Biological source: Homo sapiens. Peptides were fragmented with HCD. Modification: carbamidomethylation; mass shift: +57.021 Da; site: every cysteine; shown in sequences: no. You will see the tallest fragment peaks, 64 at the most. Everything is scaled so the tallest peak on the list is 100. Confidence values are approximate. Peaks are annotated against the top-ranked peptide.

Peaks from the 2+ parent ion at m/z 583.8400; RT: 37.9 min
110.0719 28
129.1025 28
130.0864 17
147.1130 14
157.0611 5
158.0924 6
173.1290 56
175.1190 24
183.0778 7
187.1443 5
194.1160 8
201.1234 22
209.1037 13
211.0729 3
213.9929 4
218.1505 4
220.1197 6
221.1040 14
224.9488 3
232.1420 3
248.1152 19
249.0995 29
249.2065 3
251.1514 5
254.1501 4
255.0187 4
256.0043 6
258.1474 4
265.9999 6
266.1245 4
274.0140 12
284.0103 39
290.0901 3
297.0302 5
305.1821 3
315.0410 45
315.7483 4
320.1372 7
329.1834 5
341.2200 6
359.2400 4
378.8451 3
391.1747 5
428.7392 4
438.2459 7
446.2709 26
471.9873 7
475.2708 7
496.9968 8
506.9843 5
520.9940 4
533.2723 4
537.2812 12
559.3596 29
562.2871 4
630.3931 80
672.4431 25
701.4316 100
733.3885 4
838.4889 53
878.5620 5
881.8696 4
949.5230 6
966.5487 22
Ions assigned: y1 +R 175.1190, y3 +AL 359.2400, y4 +S 446.2709, y5 +L 559.3596, y6 +A 630.3931, y7 +A 701.4316, y8 +H 838.4889, y9 +Q 966.5487, b2 +TV 201.1234, b3 +Q 329.1834, b5 +HA 537.2812, y1-NH3 158.0924, y9-NH3 949.5230, a2 173.1290, int. HA 209.1037, int. QH 266.1245, immonium H 110.0719
Top hit: TVQHAALSALR (very likely, 90%)
Monoisotopic mass: 1165.6568 Da; Matched intensity: 54%; Backbone bonds with an ion: 8 of 10; From protein: Rap1 GTPase-GDP dissociation stimulator 1 (RAP1GDS1, P52306); Location: 376-386; Neutral mass: 1165.665 Da; Order taken from the database: T1-V2, A9-L10